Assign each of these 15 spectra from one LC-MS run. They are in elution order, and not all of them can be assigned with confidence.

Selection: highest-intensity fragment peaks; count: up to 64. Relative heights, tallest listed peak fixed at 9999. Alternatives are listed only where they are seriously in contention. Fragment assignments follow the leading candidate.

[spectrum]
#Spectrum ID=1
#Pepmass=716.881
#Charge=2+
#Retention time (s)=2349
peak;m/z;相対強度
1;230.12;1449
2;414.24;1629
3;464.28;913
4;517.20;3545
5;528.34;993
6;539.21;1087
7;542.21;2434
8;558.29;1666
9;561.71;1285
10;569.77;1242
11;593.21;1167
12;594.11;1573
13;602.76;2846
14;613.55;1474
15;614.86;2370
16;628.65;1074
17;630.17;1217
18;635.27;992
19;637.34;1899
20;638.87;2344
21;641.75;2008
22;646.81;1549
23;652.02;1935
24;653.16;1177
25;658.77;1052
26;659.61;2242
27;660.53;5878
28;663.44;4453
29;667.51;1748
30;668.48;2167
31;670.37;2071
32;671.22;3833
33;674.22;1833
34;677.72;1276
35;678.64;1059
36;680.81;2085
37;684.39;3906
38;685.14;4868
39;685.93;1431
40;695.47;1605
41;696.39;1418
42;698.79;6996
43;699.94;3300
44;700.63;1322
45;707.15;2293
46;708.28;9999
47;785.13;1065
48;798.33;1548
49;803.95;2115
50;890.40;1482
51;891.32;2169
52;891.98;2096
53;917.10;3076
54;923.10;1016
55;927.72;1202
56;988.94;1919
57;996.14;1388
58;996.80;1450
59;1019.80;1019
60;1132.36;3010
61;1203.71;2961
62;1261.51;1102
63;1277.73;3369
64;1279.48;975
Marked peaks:
- 635.27: y5
- 891.32: y7
- 1132.36: y9
- 414.24: b2
- 542.21: b3
- 670.37: b4
- 798.33: b5
Matches:
#1 [+229.1629]-ALQQQQC[+57.0215]TAR [55%]
Observed mass: 1431.747 Da

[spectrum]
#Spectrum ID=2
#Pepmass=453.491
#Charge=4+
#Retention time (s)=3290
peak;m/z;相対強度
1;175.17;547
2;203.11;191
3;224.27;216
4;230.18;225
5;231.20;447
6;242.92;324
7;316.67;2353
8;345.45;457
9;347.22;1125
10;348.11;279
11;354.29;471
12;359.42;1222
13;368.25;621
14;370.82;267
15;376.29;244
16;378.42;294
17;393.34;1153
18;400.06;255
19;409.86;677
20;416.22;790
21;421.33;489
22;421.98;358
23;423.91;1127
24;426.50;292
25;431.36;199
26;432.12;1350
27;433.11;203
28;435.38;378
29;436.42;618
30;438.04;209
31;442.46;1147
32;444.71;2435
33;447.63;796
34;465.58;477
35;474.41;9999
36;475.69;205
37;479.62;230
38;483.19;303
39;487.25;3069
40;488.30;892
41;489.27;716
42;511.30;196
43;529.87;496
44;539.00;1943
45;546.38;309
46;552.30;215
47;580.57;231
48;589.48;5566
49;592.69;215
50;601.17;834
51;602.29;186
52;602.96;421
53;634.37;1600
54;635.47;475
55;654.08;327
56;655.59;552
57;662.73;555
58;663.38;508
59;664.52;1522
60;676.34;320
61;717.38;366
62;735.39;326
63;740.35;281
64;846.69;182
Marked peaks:
- 175.17: y1
- 347.22: y3
- 474.41: y8 2+
- 316.67: y8 3+
- 539.00: y9 2+
- 589.48: y10 2+
- 393.34: y10 3+
- 442.46: y11 3+
- 416.22: b2
- 487.25: b3
- 634.37: b4
- 735.39: b5
- 664.52: b10 2+
- 676.34: y6-H2O
- 717.38: b5-H2O
- 488.30: b3 iso1
- 635.47: b4 iso1
Matches:
#1 [+229.1629]-DAAFTEPRPLHGDR [95%]
Bond coverage: 8 of 13; Observed mass: 1809.935 Da; Order taken from the database: D1-A2, P7-L10, G12-D13

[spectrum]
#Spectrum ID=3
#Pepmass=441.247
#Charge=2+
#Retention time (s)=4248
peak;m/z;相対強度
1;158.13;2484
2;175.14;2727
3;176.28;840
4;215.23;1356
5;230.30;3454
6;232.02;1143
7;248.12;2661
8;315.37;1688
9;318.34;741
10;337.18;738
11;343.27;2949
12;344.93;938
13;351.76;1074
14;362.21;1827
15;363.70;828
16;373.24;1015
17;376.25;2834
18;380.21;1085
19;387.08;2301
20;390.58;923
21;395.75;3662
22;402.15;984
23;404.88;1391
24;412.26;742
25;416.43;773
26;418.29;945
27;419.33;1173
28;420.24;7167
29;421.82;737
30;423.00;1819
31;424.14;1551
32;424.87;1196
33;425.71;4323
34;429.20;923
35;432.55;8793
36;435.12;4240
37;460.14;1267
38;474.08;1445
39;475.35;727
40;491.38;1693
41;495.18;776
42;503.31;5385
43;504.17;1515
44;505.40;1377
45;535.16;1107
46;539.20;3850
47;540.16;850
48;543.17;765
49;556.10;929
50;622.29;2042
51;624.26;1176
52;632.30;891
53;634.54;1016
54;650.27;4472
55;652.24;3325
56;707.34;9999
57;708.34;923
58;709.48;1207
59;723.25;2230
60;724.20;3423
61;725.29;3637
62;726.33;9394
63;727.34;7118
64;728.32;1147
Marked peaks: no assignments
Matches: unidentified
Observed mass: 880.479 Da

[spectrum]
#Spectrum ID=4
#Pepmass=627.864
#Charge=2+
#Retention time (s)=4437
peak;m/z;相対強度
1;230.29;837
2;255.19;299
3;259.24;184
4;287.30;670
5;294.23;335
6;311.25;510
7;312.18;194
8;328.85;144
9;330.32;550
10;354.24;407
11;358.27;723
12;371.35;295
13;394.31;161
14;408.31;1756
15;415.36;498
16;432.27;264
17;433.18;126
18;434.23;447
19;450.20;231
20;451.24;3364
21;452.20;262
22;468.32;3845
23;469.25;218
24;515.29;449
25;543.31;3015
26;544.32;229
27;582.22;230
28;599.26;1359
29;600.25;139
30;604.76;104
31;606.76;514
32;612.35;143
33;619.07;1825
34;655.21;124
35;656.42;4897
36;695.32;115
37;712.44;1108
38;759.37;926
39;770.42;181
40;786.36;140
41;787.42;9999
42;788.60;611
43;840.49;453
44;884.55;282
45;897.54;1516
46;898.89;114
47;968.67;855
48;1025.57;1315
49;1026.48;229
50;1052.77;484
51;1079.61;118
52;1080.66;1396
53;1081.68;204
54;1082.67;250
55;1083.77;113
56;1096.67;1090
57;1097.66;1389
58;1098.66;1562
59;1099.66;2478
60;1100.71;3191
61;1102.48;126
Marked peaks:
- 371.35: y3
- 468.32: y4
- 599.26: y5
- 712.44: y6
- 840.49: y7
- 897.54: y8
- 968.67: y9
- 287.30: b1
- 358.27: b2
- 415.36: b3
- 543.31: b4
- 656.42: b5
- 787.42: b6
- 884.55: b7
- 1080.66: b9
- 354.24: y3-NH3
- 259.24: a1
- 330.32: a2
- 515.29: a4
- 759.37: a6
- 619.07: precursor-H2O 2+
- 469.25: y4 iso1
- 544.32: b4 iso1
- 600.25: y5 iso1
- 788.60: b6 iso1
- 1081.68: b9 iso1
Matches:
#1 [+229.1629]-GAGQIMPPVR [99%]
Bond coverage: 8 of 9; Observed mass: 1253.713 Da; Order taken from the database: P8-V9

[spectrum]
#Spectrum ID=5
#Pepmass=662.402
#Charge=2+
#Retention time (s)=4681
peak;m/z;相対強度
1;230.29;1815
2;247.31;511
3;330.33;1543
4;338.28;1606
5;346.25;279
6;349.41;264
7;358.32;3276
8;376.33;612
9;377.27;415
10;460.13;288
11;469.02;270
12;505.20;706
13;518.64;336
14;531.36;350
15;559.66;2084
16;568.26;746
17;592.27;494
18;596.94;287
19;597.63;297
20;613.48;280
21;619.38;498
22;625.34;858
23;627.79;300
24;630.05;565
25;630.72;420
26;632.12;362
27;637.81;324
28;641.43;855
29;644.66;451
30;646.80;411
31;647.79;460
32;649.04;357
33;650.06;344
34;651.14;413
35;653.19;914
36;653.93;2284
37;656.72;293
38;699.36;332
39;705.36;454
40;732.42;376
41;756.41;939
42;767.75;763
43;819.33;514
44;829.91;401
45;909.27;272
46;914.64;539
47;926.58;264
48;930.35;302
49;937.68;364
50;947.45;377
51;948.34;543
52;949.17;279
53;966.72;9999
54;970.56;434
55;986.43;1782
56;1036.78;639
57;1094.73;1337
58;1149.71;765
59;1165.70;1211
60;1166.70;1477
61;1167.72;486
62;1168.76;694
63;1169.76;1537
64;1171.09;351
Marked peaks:
- 699.36: y6
- 756.41: y7
- 966.72: y9
- 358.32: b1
- 568.26: b3
- 625.34: b4
- 937.68: b7
- 1036.78: b8
- 1149.71: b9
- 705.36: b5-NH3
- 330.33: a1
- 653.19: precursor-H2O 2+
Matches:
#1 [+229.1629]-QPLGPSQVLR [75%]
Observed mass: 1322.789 Da

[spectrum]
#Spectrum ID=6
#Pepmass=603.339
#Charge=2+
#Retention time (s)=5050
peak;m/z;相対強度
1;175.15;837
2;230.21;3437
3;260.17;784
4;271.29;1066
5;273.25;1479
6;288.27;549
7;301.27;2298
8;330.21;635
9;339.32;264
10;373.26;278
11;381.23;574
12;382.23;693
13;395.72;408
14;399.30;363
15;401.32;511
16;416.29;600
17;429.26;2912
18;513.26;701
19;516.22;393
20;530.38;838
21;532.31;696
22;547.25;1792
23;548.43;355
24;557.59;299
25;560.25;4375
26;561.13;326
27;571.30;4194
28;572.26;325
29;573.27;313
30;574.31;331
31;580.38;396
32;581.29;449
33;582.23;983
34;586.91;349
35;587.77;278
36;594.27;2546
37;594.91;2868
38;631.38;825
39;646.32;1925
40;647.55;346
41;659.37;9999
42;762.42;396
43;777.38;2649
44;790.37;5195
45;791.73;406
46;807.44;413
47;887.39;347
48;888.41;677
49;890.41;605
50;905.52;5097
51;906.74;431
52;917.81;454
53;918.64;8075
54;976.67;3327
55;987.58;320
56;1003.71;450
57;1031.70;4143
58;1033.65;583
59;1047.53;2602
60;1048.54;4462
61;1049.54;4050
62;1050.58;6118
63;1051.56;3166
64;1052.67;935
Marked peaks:
- 175.15: y1
- 288.27: y2
- 416.29: y3
- 547.25: y4
- 646.32: y5
- 777.38: y6
- 905.52: y7
- 301.27: b1
- 429.26: b2
- 560.25: b3
- 659.37: b4
- 790.37: b5
- 1031.70: b7
- 399.30: y3-NH3
- 888.41: y7-NH3
- 273.25: a1
- 401.32: a2
- 532.31: a3
- 631.38: a4
- 762.42: a5
- 594.27: precursor-H2O 2+
- 548.43: y4 iso1
- 561.13: b3 iso1
Matches:
#1 [+229.1629]-AQMVMQLR [99%]
Bond coverage: 7 of 7; Observed mass: 1204.663 Da; Order taken from the database: none

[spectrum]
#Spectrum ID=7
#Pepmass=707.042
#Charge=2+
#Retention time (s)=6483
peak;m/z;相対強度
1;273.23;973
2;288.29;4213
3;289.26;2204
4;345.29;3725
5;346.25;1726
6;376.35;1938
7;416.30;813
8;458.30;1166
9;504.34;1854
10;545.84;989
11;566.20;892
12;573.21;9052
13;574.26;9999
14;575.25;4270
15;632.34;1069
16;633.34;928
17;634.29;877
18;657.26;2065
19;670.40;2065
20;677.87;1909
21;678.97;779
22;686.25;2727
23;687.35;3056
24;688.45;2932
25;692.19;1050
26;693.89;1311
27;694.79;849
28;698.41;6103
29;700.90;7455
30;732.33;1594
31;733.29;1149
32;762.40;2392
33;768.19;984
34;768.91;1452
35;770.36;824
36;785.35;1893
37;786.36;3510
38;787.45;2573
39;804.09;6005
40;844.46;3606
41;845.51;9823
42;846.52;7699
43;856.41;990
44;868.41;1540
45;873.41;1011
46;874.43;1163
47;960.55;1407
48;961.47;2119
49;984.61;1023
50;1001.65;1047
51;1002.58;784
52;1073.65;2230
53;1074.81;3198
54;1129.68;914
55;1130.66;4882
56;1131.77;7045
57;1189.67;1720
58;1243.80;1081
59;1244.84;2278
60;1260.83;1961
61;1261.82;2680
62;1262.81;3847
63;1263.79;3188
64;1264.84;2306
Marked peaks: no assignments
Matches: none found
Observed mass: 1412.069 Da

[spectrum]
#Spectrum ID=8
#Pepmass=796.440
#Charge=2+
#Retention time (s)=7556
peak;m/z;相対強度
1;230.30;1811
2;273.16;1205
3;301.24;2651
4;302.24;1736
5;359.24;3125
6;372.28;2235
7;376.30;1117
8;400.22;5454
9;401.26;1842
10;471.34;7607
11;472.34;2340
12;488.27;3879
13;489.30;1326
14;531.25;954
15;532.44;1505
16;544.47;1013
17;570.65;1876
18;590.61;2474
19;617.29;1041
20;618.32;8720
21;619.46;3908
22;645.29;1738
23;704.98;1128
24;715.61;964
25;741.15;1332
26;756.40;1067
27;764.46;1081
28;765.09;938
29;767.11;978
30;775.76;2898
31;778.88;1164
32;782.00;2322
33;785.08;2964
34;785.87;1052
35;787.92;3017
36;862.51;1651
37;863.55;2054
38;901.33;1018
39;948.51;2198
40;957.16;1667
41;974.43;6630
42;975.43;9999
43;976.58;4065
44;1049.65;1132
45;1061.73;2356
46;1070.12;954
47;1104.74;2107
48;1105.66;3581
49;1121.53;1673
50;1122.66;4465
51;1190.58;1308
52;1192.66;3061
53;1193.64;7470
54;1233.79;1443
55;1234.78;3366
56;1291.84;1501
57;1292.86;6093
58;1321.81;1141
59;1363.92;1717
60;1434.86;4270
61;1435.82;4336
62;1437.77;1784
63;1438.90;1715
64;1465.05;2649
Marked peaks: no assignments
Matches: no peptide assigned
Observed mass: 1590.865 Da

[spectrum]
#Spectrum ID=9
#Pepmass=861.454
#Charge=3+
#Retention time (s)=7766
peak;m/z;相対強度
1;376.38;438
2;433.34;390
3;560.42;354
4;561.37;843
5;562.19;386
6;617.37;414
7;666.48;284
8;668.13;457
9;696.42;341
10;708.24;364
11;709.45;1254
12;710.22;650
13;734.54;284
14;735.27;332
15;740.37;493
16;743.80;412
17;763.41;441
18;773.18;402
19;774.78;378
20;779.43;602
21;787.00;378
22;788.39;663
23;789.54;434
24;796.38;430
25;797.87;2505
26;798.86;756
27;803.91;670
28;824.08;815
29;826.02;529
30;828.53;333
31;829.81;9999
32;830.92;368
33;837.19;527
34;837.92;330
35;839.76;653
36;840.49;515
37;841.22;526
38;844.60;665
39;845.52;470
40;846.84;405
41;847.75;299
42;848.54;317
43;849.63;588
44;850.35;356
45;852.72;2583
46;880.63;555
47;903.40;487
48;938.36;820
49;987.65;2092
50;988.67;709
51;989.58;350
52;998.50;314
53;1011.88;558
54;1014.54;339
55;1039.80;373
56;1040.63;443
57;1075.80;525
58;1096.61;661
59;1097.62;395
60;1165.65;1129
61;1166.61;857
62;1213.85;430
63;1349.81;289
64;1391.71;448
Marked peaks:
- 376.38: y1
- 987.65: y7
- 617.37: y9 2+
- 709.45: y11 2+
- 824.08: y13 2+
- 561.37: b3
- 1165.65: b8
- 1349.81: b10
- 562.19: b3 iso1
- 988.67: y7 iso1
- 1166.61: b8 iso1
Matches:
#1 [+229.1629]-MTVPMM[+15.9949]TQPSFVPADQLSK[+229.1629] [65%]
#2 [+229.1629]-MTVPM[+15.9949]MTQPSFVPADQLSK[+229.1629] [20%]
#3 [+229.1629]-M[+15.9949]TVPMMTQPSFVPADQLSK[+229.1629] [5%]
Too few site-determining ions to place the modification firmly.
Observed mass: 2581.340 Da

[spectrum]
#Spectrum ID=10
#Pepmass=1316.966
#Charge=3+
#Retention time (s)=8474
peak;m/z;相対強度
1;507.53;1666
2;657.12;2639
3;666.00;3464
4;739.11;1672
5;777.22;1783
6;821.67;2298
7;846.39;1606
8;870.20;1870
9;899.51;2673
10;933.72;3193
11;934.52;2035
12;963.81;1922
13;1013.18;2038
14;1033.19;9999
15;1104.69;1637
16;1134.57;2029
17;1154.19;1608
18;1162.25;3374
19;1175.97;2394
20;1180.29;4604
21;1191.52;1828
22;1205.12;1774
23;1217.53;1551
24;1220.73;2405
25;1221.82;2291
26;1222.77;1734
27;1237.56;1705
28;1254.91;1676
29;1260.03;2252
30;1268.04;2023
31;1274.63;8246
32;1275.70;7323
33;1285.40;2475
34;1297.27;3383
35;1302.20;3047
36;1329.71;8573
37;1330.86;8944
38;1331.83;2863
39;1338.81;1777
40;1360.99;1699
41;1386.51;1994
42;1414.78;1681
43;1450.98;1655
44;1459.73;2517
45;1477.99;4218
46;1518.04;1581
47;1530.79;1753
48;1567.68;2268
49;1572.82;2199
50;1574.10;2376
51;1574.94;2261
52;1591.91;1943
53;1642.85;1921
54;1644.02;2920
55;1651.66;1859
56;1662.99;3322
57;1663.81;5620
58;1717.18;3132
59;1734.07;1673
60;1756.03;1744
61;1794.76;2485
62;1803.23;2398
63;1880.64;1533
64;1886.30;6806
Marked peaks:
- 846.39: y8
- 933.72: y9
- 1329.71: y13
- 739.11: y14 2+
- 1662.99: y16
- 1033.19: y20 2+
- 1154.19: y22 2+
- 899.51: b6
- 1274.63: b10
- 1642.85: b14
- 1756.03: b15
- 1530.79: y15-NH3
- 1275.70: b10 iso1
- 1330.86: y13 iso1
Matches:
#1 [+229.1629]-YNSGTFGGNFPSLALESESVDAM[+15.9949]PAEVSSQLTANGR [90%]
Bond coverage: 10 of 35; Observed mass: 3947.876 Da; Order taken from the database: Y1-F6, G7-F10, P11-A14, S17-V20, D21-A22, P24-V27, S29-R36

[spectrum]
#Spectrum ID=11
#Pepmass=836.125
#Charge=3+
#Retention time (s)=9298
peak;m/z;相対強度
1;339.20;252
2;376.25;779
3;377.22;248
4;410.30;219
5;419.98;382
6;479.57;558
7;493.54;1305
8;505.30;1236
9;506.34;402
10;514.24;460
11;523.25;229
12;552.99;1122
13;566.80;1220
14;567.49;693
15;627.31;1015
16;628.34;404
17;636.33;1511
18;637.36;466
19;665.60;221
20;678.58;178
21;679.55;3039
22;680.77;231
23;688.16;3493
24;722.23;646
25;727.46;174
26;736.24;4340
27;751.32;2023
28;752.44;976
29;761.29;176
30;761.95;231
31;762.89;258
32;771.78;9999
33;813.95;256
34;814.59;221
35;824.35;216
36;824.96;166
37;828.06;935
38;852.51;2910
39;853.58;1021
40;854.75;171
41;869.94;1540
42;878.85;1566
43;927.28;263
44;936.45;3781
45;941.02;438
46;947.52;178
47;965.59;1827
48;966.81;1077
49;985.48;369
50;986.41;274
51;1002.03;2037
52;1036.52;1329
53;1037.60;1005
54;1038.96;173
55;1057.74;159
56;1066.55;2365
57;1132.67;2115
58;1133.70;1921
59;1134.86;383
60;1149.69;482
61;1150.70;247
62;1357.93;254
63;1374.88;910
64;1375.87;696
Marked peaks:
- 376.25: y1
- 505.30: y2
- 636.33: y3
- 751.32: y4
- 852.51: y5
- 965.59: y6
- 1036.52: y7
- 1149.69: y8
- 688.16: y10 2+
- 377.22: b1
- 514.24: b2
- 627.31: b3
- 985.48: b6
- 493.54: b6 2+
- 1132.67: b7
- 679.55: b9 2+
- 736.24: b10 2+
- 771.78: b11 2+
- 828.06: b12 2+
- 878.85: b13 2+
- 936.45: b14 2+
- 869.94: b13-NH3 2+ or b13-H2O 2+
- 506.34: y2 iso1
- 628.34: b3 iso1
- 637.36: y3 iso1
- 752.44: y4 iso1
- 853.58: y5 iso1
- 986.41: b6 iso1
- 1037.60: y7 iso1
- 1133.70: b7 iso1
- 1150.70: y8 iso1
Matches:
#1 [+229.1629]-FHLPNFFPQLALTDMEK[+229.1629] [99%]
Bond coverage: 13 of 16; Observed mass: 2505.353 Da; Order taken from the database: P4-F6, P8-Q9

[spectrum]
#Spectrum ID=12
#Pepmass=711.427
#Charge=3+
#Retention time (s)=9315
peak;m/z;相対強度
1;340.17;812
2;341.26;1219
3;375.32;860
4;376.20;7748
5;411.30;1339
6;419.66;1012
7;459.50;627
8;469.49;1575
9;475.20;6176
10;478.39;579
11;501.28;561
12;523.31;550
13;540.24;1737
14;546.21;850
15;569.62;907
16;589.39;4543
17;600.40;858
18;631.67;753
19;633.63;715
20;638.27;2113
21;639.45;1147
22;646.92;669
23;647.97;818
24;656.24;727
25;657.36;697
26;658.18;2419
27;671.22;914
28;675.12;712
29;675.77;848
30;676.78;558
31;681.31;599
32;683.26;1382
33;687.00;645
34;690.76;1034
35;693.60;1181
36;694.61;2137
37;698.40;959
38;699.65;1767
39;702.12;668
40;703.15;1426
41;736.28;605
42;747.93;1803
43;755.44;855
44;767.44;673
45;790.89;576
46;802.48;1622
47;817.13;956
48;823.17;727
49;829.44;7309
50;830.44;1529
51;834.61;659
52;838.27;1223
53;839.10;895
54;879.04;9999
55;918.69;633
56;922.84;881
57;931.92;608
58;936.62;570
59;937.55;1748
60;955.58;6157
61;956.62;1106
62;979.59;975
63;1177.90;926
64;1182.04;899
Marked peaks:
- 376.20: y1
- 475.20: y2
- 638.27: y3
- 767.44: y4
- 589.39: y8 2+
- 656.24: b4
- 755.44: b5
- 955.58: b7
- 478.39: b7 2+
- 647.97: b10 2+
- 683.26: b11 2+
- 747.93: b12 2+
- 829.44: b13 2+
- 879.04: b14 2+
- 639.45: y3 iso1
- 956.62: b7 iso1
Matches:
#1 [+229.1629]-EILAVTVPEIAEYVK[+229.1629] [98%]
Bond coverage: 8 of 14; Observed mass: 2131.259 Da; Order taken from the database: E1-A4, T6-V7, P8-I10

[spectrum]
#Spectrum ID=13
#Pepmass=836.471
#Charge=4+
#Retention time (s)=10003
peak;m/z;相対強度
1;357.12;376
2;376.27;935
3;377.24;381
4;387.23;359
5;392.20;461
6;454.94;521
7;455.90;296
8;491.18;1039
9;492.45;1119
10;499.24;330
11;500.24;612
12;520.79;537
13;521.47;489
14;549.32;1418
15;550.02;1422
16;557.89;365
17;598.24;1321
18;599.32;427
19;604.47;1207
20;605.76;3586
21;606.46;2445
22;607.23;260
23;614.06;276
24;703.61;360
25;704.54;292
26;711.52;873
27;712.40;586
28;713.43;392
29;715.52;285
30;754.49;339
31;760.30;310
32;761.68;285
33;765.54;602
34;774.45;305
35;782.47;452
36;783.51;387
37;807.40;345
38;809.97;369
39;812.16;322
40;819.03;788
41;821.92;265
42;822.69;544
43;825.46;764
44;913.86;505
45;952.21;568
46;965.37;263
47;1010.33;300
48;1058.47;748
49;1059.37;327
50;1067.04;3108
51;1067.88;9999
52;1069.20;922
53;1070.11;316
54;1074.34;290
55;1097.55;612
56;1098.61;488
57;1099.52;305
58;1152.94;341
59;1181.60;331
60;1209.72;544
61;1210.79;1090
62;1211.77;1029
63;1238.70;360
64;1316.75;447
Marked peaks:
- 376.27: y1
- 491.18: y2
- 604.47: y3
- 774.45: y5
- 1067.04: y19 2+
- 1316.75: y26 2+
- 499.24: b3
- 598.24: b4
- 711.52: b5
- 782.47: b6
- 492.45: b9 2+
- 1097.55: b11
- 549.32: b11 2+
- 1210.79: b12
- 605.76: b12 2+
- 599.32: b4 iso1
- 1098.61: b11 iso1
- 1211.77: b12 iso1
Matches:
#1 [+229.1629]-GVIVIASGGGGIPVISDEAGGFTGVEAVIDK[+229.1629] [90%]
Bond coverage: 11 of 30; Observed mass: 3341.855 Da; Order taken from the database: G1-I3, S7-G9, P13-E26, A27-V28

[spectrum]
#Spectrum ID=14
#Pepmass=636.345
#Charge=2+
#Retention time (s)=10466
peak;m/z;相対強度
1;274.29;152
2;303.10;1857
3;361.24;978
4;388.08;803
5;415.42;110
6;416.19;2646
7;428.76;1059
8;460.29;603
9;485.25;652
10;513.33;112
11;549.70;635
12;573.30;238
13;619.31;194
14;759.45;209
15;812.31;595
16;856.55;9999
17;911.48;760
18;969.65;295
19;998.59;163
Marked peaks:
- 274.29: y2
- 361.24: y3
- 460.29: y4
- 573.30: y5
- 759.45: y6
- 856.55: y7
- 428.76: y7 2+
- 969.65: y8
- 549.70: y9 2+
- 303.10: b2
- 416.19: b3
- 513.33: b4
- 812.31: b6
- 911.48: b7
- 998.59: b8
- 388.08: a3
- 485.25: a4
Matches:
#1 [+42.0106]-MEIPWIVSVR [99%]
Bond coverage: 8 of 9; Observed mass: 1270.675 Da; Order taken from the database: V9-R10

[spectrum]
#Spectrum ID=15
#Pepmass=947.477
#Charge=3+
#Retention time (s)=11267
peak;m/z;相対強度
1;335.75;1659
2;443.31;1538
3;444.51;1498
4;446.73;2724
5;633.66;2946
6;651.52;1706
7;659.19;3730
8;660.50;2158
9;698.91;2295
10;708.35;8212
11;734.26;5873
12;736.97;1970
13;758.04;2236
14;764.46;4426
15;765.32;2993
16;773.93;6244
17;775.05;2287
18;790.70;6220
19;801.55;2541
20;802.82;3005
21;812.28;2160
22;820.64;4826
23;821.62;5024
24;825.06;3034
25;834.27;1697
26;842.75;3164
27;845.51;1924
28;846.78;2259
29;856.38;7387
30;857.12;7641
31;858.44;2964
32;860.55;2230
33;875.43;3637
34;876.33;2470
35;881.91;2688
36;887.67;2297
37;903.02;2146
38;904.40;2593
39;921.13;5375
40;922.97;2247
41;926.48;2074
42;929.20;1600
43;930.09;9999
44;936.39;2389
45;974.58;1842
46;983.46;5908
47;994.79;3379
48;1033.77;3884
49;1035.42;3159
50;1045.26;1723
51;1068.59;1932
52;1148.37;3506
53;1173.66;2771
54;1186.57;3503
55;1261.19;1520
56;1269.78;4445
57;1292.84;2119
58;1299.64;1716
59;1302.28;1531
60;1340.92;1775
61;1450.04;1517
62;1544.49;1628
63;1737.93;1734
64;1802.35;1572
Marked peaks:
- 875.43: y7
- 1173.66: y10
- 887.67: y17 2+
- 1148.37: y21 2+
- 698.91: b11 2+
- 734.26: b12 2+
- 790.70: b13 2+
- 834.27: b14 2+
- 983.46: b17 2+
- 1033.77: b18 2+
- 1269.78: b22 2+
- 659.19: y5 or b4
- 974.58: b17-H2O 2+ or y8
- 876.33: y7 iso1
Matches:
#1 [+229.1629]-VTDNMLYAAGMALSAQVTDEQVQR [90%]
Bond coverage: 9 of 23; Observed mass: 2839.409 Da; Order taken from the database: V1-D3, N4-Y7, A8-M11, A15-V17, D19-V22, Q23-R24

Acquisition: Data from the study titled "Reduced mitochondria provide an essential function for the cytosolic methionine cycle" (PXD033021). The sample was obtained from Paratrimastix pyriformis. Conditions of this sample: material: cells; tmt channels: differential centrifugation subcellular fractions (LOPIT). Digest: trypsin. MS instrument: Orbitrap Fusion | fragmentation: CID. Fragment m/z values are accurate only to about 0.5.